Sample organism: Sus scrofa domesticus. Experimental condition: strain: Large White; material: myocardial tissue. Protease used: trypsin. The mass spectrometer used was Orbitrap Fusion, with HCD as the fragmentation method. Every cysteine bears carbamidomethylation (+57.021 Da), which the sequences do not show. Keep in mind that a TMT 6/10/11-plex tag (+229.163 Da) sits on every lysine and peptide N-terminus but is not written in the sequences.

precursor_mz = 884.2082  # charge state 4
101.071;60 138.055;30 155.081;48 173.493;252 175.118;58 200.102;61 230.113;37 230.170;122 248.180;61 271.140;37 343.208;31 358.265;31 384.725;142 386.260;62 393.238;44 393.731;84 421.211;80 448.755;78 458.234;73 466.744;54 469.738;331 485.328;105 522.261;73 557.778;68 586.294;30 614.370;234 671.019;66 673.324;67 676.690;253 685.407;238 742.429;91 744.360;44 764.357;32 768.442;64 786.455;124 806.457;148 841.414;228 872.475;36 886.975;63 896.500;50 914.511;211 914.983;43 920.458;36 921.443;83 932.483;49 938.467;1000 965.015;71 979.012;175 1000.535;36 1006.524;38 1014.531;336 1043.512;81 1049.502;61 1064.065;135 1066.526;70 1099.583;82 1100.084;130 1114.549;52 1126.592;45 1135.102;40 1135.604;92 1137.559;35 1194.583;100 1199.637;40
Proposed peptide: GVVEATQPDKQCGQAVAAAGAQPPASQGPER
Assignment confidence: 99%
PTMs: only the fixed ones
Molecular formula: C143[13C]8H247N43[15N]2O50S
Calculated monoisotopic mass: 3532.8098 Da
Explained intensity: 75%
Backbone bonds with an ion: 25 of 30
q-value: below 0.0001
From protein: BAG family molecular chaperone regulator 3 (BAG3, A0A0B8RTW8)
Species: Sus scrofa
Residues whose order the peaks leave open: G1-V2, P8-D9, C12-G13, G28-E30
Peak identities:
immonium Q 101.071
internal GP 155.081
y1 175.118
internal QA 200.102
internal TQ 230.113
whole tag 230.170
internal AAAG 271.140
a2 358.265
b2 386.260
y8++ 421.211
y4 458.234
y9++ 469.738
b3 485.328
y5 586.294
b4 614.370
y6 673.324
b5 685.407
b10++ 742.429
y7 744.360
b6-H2O 768.442
b6 786.455
b11++ 806.457
y8 841.414
b7-H2O 896.500
b7 914.511
b13++ 914.983
y9-H2O 920.458
y9-NH3 921.443
y9 938.467
b14++ 979.012
b15++ 1014.531
y10-NH3 1049.502
b16++ 1064.065
y10 1066.526
b17++ 1099.583
b17++ isotope 1100.084
b9 1126.592
b18++ 1135.102
b18++ isotope 1135.604
y11 1137.559
y12 1194.583